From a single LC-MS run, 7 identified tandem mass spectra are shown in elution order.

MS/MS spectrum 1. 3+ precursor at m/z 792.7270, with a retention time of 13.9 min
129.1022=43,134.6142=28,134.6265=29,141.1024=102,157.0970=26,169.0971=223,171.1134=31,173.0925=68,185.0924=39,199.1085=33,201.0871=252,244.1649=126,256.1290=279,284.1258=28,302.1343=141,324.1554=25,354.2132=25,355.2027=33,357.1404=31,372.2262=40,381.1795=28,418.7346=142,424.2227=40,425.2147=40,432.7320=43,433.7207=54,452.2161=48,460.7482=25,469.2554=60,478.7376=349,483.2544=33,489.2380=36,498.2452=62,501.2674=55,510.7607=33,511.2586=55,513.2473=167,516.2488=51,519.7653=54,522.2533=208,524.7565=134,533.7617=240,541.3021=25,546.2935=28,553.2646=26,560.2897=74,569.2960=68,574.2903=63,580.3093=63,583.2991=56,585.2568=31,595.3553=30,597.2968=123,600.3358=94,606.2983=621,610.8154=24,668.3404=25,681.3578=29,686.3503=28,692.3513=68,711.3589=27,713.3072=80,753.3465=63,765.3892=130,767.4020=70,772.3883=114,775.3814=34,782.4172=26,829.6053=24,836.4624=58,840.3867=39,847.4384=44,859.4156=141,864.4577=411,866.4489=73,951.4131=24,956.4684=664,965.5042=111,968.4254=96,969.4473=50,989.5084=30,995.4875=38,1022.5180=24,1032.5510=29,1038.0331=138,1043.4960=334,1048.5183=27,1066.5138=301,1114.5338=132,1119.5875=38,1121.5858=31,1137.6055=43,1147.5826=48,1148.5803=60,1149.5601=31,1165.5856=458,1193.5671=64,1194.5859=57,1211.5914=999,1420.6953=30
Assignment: AETPPEQKNAVPASPSGDVEQPK
How sure: very strong, 99%
Mods: none | Calculated mass: 2375.1605 Da | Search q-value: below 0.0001 | Protein match: PDZ domain-containing protein (Amuc_2107, B2UPN8)
Ion assignments:
244.1649: y2 +PK
372.2262: y3 +Q
501.2674: y4 +E
600.3358: y5 +V
772.3883: y7 +GD
859.4156: y8 +S
956.4684: y9 +P
478.7376: y9 2+
1043.4960: y10 +S
522.2533: y10 2+
1114.5338: y11 +A
1211.5914: y12 +P
606.2983: y12 2+
989.5084: y19 2+
1038.0331: y20 2+ +P
692.3513: y20 3+
201.0871: b2 +AE
302.1343: b3 +T
753.3465: b7
995.4875: b9 +KN
498.2452: b9 2+
1066.5138: b10 +A
533.7617: b10 2+
1165.5856: b11 +V
583.2991: b11 2+
1420.6953: b14 +PAS
129.1022: y1-H2O
354.2132: y3-H2O
355.2027: y3-NH3
483.2544: y4-H2O
513.2473: y10-H2O 2+
1193.5671: y12-H2O
1194.5859: y12-NH3
597.2968: y12-H2O 2+
284.1258: b3-H2O
381.1795: b4-H2O
489.2380: b9-H2O 2+
1048.5183: b10-H2O
524.7565: b10-H2O 2+
1147.5826: b11-H2O
1148.5803: b11-NH3
574.2903: b11-H2O 2+
173.0925: a2
141.1024: PA-CO internal
157.0970: SP-CO internal
169.0971: PA internal
171.1134: AV internal
185.0924: SP internal
199.1085: TP internal
256.1290: PAS internal
324.1554: PPE internal
357.1404: PSGD internal
452.2161: PPEQ internal
580.3093: PPEQK internal
668.3404: PEQKNA internal

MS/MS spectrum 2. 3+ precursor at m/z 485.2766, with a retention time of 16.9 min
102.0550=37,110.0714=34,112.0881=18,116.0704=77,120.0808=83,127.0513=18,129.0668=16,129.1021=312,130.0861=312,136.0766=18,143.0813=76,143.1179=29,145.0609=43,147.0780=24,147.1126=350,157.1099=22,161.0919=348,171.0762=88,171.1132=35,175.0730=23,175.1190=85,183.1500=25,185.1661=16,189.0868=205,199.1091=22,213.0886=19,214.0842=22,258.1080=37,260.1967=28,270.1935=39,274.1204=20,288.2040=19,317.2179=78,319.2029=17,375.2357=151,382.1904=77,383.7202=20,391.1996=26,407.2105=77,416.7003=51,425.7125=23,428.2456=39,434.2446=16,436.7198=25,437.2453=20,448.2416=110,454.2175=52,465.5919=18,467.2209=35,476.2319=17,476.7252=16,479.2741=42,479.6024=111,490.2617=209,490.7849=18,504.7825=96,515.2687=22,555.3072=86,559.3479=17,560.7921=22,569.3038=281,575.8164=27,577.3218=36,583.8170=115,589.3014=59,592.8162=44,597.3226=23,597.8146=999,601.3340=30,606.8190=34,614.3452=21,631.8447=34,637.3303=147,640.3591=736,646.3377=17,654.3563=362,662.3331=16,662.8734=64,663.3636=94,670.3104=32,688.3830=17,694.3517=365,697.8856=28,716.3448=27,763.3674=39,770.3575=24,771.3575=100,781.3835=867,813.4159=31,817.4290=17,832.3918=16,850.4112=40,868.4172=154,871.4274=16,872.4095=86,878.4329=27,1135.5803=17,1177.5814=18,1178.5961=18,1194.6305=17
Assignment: RLPNREELEGIK
How sure: very strong, 99%
Mods: none | Calculated mass: 1452.8049 Da | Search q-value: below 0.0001 | Protein match: Citrate synthase (Amuc_1572, B2ULK6)
Ion assignments:
147.1126: y1 +K
260.1967: y2 +I
317.2179: y3 +G
559.3479: y5 +LE
688.3830: y6 +E
817.4290: y7 +E
592.8162: y10 2+ +PNR
270.1935: b2 +RL
383.7202: b6 2+
448.2416: b7 2+ +E
504.7825: b8 2+ +L
569.3038: b9 2+ +E
1194.6305: b10 +G
597.8146: b10 2+
654.3563: b11 2+ +I
129.1021: y1-H2O
130.0861: y1-NH3
428.2456: y4-H2O
583.8170: y10-H2O 2+
640.3591: y11-H2O 2+
175.1190: b3-H2O 2+
560.7921: b9-NH3 2+
589.3014: b10-NH3 2+
479.2741: p-H2O 3+
479.6024: p-NH3 3+
143.1179: GI-CO internal
171.1132: GI internal
102.0550: E immonium
112.0881: R-NH3 immonium
Probably mixed in: TSSGFDSIR, charge 2, m/z 485.24; its peaks: b2 189.0868, y2 288.2040, y3 375.2357, y4 490.2617, y5 637.3303, y6 694.3517, y7 781.3835, y8 868.4172

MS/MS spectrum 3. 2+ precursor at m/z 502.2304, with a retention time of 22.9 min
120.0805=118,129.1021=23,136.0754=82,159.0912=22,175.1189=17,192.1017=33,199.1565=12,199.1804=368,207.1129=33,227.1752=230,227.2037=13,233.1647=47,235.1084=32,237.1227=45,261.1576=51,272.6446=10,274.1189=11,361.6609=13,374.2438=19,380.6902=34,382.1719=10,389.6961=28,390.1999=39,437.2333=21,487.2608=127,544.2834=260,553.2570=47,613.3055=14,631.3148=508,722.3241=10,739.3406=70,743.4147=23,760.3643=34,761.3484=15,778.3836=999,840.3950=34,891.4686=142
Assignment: YTWYEGGK
How sure: strong, 90%
Mods: none | Calculated mass: 1002.4447 Da | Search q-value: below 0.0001 | Protein match: chitinase (Amuc_2164, B2UPU3)
Ion assignments:
261.1576: y3 +GGK
390.1999: y4 +E
553.2570: y5 +Y
739.3406: y6 +W
840.3950: y7 +T
129.1021: y1-H2O
722.3241: y6-NH3
361.6609: y6-NH3 2+
237.1227: a2
136.0754: Y immonium
159.0912: W immonium
Probably mixed in: ILFSGPSAGR, charge 2, m/z 502.78; its peaks: y1 175.1189, b2 227.1752, b3 374.2438, y5 487.2608, y6 544.2834, y7 631.3148, y8 778.3836, y9 891.4686

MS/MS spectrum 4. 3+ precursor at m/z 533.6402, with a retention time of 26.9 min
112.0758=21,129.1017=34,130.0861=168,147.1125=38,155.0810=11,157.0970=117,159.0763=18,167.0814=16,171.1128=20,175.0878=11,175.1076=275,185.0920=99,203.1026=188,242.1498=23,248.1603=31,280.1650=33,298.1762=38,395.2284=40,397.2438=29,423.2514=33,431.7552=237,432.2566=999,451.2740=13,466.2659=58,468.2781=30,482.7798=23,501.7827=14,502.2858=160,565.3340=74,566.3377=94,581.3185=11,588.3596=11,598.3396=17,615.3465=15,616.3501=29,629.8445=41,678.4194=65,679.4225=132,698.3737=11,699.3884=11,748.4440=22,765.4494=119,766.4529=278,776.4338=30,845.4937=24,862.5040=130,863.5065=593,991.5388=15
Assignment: VAAVPGIAFGNDKAIR
How sure: strong, 90%
Mods: none | Calculated mass: 1597.8940 Da | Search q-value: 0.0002 | Protein match: Aminotransferase (Amuc_1589, B2ULM2)
Ion assignments:
991.5388: y9
581.3185: y11 2+ +GI
629.8445: y12 2+ +P
171.1128: b2 +VA
242.1498: b3 +A
679.4225: b8
699.3884: y6-NH3
Probably mixed in: TTPSIVAFTK, charge 2, m/z 532.80; its peaks: y1 147.1125, b2 203.1026, y2 248.1603, y3 395.2284, y4 466.2659, y5 565.3340, y6 678.4194, y7 765.4494, y8 862.5040

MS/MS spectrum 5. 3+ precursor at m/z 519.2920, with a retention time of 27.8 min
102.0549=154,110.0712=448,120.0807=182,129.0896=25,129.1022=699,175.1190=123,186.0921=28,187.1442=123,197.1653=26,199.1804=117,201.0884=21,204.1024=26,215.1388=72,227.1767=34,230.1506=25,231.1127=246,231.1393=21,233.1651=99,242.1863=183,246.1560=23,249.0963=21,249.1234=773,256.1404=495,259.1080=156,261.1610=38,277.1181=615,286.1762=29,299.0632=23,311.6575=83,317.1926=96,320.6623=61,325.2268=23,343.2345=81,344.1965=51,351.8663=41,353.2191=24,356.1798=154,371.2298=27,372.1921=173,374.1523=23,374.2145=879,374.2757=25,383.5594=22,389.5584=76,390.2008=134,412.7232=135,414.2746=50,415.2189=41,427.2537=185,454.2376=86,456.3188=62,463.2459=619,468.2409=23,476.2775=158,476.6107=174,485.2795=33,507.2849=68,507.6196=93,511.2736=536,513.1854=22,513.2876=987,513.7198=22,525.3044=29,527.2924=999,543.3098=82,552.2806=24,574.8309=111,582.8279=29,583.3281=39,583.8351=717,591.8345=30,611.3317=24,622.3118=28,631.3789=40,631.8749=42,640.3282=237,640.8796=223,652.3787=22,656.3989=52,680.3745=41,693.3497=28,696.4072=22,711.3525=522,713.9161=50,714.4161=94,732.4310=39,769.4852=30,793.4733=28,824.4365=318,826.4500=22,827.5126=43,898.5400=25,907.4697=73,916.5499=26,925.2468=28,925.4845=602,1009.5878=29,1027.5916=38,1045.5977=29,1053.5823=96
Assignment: EFILKTLAEHGAAR
How sure: very strong, 99%
Mods: none | Calculated mass: 1554.8518 Da | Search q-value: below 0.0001 | Protein match: Transcriptional regulator, DeoR family (Amuc_0468, B2UNT6)
Ion assignments:
175.1190: y1 +R
246.1560: y2 +A
317.1926: y3 +A
374.2145: y4 +G
511.2736: y5 +H
256.1404: y5 2+
320.6623: y6 2+ +E
711.3525: y7 +A
356.1798: y7 2+
824.4365: y8 +L
412.7232: y8 2+
925.4845: y9 +T
463.2459: y9 2+
1053.5823: y10 +K
527.2924: y10 2+
583.8351: y11 2+ +L
389.5584: y11 3+
427.2537: y12 3+ +I
713.9161: y13 2+ +F
476.2775: y13 3+
277.1181: b2 +EF
390.2008: b3 +I
631.3789: b5 +LK
732.4310: b6 +T
916.5499: b8 +LA
1045.5977: b9 +E
591.8345: b10 2+ +H
311.6575: y6-H2O 2+
907.4697: y9-H2O
454.2376: y9-H2O 2+
574.8309: y11-H2O 2+
259.1080: b2-H2O
372.1921: b3-H2O
485.2795: b4-H2O
714.4161: b6-H2O
898.5400: b8-H2O
582.8279: b10-H2O 2+
611.3317: b11-H2O 2+
102.0549: a1
249.1234: a2
513.2876: p-H2O 3+
187.1442: TL-CO internal
199.1804: IL-CO internal
201.0884: AE internal
215.1388: TL internal
227.1767: IL internal
230.1506: KT internal
233.1651: FI-CO internal
242.1863: LK internal
261.1610: FI internal
286.1762: TLA internal
343.2345: LKT internal
415.2189: TLAE internal
456.3188: ILKT internal
110.0712: H immonium
120.0807: F immonium
476.6107: y13 3+ M+1
583.3281: b10-H2O 2+ M+1

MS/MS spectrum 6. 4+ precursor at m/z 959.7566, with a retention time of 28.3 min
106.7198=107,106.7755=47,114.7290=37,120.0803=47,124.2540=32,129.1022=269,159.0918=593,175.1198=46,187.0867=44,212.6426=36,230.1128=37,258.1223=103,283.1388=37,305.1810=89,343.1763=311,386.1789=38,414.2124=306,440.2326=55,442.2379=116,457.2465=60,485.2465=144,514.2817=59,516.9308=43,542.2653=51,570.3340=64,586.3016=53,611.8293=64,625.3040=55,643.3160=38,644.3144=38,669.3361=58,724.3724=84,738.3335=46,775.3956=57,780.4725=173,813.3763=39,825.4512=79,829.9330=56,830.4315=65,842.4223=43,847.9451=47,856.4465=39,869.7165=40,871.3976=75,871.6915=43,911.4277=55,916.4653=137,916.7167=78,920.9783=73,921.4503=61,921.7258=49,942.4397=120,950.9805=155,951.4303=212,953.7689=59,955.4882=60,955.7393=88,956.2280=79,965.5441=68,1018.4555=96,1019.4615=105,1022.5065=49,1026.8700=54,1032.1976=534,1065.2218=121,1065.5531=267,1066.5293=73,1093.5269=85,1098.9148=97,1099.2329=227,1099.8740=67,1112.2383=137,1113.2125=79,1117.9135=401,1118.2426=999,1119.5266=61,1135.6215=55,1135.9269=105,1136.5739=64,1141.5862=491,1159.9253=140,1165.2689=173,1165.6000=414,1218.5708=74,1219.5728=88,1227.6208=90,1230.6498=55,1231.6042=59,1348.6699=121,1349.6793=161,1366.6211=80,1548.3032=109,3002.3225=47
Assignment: GVWAAGTVPVEIRKNNTMTVQFVDEQGQPIKHSAK
How sure: strong, 90%
Mods: none | Calculated mass: 3834.9839 Da | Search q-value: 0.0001 | Protein match: Uncharacterized protein (Amuc_1569, B2ULK3)
Ion assignments:
305.1810: y3 +SAK
442.2379: y4 +H
570.3340: y5 +K
780.4725: y7 +PI
965.5441: y9 +GQ
611.8293: y11 2+ +EQ
669.3361: y12 2+ +D
856.4465: y15 2+ +QFV
1032.1976: y27 3+
1065.2218: y28 3+ +V
1098.9148: y29 3+ +T
1117.9135: y30 3+ +G
1141.5862: y31 3+ +A
1165.2689: y32 3+ +A
343.1763: b3 +GVW
414.2124: b4 +A
485.2465: b5 +A
542.2653: b6 +G
643.3160: b7 +T
1230.6498: b34 3+
625.3040: b7-H2O
724.3724: b8-H2O
129.1022: a2
955.4882: p-NH3 4+
230.1128: AGT internal
258.1223: WA internal
283.1388: GQP internal
386.1789: WAAG internal
120.0803: F immonium
159.0918: W immonium
955.7393: p-NH3 4+ M+1
1065.5531: y28 3+ M+1
1118.2426: y30 3+ M+1
1165.6000: y32 3+ M+1

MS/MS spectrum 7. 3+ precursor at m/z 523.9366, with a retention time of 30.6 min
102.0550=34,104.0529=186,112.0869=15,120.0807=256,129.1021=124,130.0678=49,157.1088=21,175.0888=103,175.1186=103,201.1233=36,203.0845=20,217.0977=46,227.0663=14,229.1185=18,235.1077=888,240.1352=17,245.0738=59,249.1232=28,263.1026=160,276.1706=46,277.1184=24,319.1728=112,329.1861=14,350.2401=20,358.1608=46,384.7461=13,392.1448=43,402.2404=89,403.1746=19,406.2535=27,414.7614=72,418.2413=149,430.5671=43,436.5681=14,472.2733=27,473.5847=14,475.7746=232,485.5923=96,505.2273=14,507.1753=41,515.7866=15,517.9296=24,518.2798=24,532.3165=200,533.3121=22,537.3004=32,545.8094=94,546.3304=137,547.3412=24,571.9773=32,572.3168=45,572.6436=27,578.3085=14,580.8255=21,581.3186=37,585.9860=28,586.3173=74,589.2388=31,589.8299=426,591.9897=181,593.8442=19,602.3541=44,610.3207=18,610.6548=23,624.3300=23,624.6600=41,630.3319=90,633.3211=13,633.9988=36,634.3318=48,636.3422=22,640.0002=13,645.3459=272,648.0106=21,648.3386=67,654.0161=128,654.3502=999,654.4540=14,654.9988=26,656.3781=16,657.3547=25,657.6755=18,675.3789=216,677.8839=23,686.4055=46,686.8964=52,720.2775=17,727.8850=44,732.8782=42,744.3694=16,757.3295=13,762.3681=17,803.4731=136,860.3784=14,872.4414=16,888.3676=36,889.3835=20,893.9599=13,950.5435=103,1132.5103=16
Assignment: DFEDIFKEKVGSR
How sure: very strong, 99%
Mods: none | Calculated mass: 1568.7835 Da | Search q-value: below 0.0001 | Protein match: Nucleotidyl transferase domain-containing protein (Amuc_0031, B2UL89)
Ion assignments:
175.1186: y1 +R
319.1728: y3 +GS
418.2413: y4 +V
546.3304: y5 +K
675.3789: y6 +E
803.4731: y7 +K
402.2404: y7 2+
950.5435: y8 +F
475.7746: y8 2+
532.3165: y9 2+ +I
589.8299: y10 2+ +D
654.3502: y11 2+ +E
436.5681: y11 3+
727.8850: y12 2+ +F
485.5923: y12 3+
263.1026: b2 +DF
392.1448: b3 +E
507.1753: b4 +D
157.1088: y1-H2O
329.1861: y6-H2O 2+
580.8255: y10-H2O 2+
581.3186: y10-NH3 2+
645.3459: y11-H2O 2+
235.1077: a2
517.9296: p-H2O 3+
201.1233: DI-CO internal
229.1185: DI internal
249.1232: FE-CO internal
276.1706: FK internal
277.1184: FE internal
358.1608: EDI internal
505.2273: FEDI internal
533.3121: FKEK internal
102.0550: E immonium
112.0869: R-NH3 immonium
120.0807: F immonium

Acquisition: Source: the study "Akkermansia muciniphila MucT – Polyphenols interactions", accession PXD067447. The sample under study is from Akkermansia muciniphila ATCC BAA-835. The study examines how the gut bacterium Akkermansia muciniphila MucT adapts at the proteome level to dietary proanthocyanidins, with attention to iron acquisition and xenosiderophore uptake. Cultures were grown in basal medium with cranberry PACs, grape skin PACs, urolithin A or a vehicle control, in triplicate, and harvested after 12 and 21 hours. The sample: strain: MucT (ATCC BAA-835); material: cells; medium: basal medium; treatment: vehicle control; time: 12 h. Proteins were cut into peptides with trypsin. These are HCD spectra acquired on Orbitrap Exploris 480.